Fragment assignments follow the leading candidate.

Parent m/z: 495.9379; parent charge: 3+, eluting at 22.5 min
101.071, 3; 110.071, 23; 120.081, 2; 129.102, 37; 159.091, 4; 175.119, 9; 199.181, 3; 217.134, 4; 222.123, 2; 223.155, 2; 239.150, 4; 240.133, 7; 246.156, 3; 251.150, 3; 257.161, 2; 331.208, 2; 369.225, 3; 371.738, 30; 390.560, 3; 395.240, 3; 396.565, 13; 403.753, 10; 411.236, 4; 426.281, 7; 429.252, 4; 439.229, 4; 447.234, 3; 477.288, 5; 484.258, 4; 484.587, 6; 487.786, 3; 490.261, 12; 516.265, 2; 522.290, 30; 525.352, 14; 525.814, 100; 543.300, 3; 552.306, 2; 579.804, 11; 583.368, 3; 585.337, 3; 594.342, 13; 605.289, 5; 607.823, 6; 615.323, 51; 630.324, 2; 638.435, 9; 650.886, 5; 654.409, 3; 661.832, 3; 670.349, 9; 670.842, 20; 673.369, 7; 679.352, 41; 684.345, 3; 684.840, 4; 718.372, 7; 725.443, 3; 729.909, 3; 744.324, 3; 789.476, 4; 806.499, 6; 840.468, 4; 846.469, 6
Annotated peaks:
  175.12 y1 +R
  331.21 y3 +GV
  371.74 y7^2
  429.25 y8^2 +D
  522.29 y9^2 +W
  579.80 y10^2 +D
  615.32 y11^2 +A
  679.35 y12^2 +Q
  257.16 b2 +KQ
  744.32 b6
  583.37 y5-NH3
  654.41 y6-NH3
  725.44 y7-NH3
  840.47 y8-NH3
  670.35 y12-H2O^2
  670.84 y12-NH3^2
  239.15 b2-H2O
  240.13 b2-NH3
  120.08 b2-H2O^2
  490.26 precursor-NH3^3
  101.07 imm. Q
  159.09 imm. W
Matches:
#1 KQADWDAALRGVR - 99%
Elemental formula: C64H104N22O19; Calculated mass: 1484.7848 Da; Share of listed intensity explained: 42%; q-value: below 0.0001; Organism: Akkermansia muciniphila; Observed mass: 1484.792 Da; Residues whose order the peaks leave open: A7-R10, G11-V12
Looks chimeric with: ARVVVLLEEKKLTEEAR [z=4] - y2 246.16, b4 426.28, b5 525.35, y5 605.29, b6 638.44, y6 718.37, y7 846.47

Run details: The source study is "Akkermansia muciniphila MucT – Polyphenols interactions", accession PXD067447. Sample origin: Akkermansia muciniphila ATCC BAA-835. Recorded for this sample: strain: MucT (ATCC BAA-835); material: cells; medium: basal medium; treatment: vehicle control; time: 21 h. Digest: trypsin. Run on Orbitrap Exploris 480, fragmented with HCD.